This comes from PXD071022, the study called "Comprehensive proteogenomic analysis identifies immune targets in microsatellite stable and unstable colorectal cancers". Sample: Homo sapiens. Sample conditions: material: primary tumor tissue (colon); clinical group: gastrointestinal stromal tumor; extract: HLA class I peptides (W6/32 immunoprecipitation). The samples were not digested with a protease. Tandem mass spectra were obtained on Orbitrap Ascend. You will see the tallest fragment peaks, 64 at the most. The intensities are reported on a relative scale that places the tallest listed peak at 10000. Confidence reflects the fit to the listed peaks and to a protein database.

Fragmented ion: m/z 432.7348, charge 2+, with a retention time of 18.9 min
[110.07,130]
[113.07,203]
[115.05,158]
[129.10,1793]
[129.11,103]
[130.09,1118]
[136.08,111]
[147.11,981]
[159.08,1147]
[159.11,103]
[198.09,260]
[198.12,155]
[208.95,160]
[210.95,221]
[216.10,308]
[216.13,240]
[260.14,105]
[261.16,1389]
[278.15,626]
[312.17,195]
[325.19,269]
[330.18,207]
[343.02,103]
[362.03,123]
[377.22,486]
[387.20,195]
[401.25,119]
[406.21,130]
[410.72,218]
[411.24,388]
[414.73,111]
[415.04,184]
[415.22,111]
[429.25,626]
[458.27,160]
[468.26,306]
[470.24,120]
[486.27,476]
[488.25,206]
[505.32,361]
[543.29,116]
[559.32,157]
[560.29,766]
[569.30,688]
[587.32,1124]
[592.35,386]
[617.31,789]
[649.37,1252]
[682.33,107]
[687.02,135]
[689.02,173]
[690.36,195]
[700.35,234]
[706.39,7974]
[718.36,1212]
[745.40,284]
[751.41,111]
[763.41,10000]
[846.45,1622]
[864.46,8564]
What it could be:
* TGGGSKVMK, probability 99%
Mods: none | Mass error: +1.8 ppm | Bonds covered: 8 of 8 | Protein match: Structural maintenance of chromosomes protein 4 (SMC4, Q9NTJ3) | Species: Homo sapiens | Precursor neutral mass: 863.455 Da
Marked peaks: 147.11 = y1, 278.15 = y2, 377.22 = y3, 505.32 = y4, 592.35 = y5, 649.37 = y6, 325.19 = y6²⁺, 706.39 = y7, 763.41 = y8, 159.08 = b2, 216.10 = b3, 488.25 = b6, 587.32 = b7, 718.36 = b8, 129.10 = y1-H2O, 130.09 = y1-NH3, 260.14 = y2-H2O, 745.40 = y8-H2O, 198.09 = b3-H2O, 470.24 = b6-H2O, 569.30 = b7-H2O, 700.35 = b8-H2O, 559.32 = a7, 690.36 = a8, 864.46 = precursor, 115.05 = int(GG), 198.12 = int(SK-H2O), 216.13 = int(SK), 330.18 = int(GGSK)